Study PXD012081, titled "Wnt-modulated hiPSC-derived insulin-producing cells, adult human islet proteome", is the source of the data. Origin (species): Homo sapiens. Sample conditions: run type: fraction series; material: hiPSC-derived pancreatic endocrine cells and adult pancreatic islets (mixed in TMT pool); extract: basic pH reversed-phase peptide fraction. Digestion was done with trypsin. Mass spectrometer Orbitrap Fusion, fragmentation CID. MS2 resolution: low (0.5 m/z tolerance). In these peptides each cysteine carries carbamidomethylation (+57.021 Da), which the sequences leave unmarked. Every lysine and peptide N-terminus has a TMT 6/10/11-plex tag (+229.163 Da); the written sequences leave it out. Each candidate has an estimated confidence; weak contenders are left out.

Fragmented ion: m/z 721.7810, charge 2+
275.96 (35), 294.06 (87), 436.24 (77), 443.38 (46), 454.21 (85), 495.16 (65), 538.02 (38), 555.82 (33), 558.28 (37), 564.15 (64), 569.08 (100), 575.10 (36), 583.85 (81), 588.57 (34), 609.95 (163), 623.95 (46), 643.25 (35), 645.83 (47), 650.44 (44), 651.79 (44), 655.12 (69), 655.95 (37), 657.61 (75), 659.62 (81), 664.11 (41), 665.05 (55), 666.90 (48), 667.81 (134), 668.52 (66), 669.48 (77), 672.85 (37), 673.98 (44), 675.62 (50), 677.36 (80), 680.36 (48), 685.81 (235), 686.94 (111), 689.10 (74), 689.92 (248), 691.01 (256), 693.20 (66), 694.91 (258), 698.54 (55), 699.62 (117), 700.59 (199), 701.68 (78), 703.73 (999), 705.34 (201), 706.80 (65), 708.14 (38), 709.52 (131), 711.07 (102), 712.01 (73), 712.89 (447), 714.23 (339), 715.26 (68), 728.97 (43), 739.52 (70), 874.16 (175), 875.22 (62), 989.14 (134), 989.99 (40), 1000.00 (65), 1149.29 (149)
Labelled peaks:
294.06	y2 +CD
454.21	y3 +C
569.08	y4 +D
728.97	y5 +C
1000.00	y8 +DGV
558.28	b3 +VND
714.23	b5 +GV
874.16	b6 +C
989.14	b7 +D
1149.29	b8 +C
275.96	y2-18
711.07	y5-18
712.89	parent-18^2
715.26	b5+i
875.22	b6+i
989.99	b7+i
Assignment: VNDGVCDCCD (confidence 0.99)
Modifications: only the fixed ones
Molecular formula: C51[13C]4H88N15[15N]O23S3
Intensity explained: 28%
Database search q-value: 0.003
Organism: Homo sapiens
Neutral mass: 1441.547 Da
Termini: one end was not made by the enzyme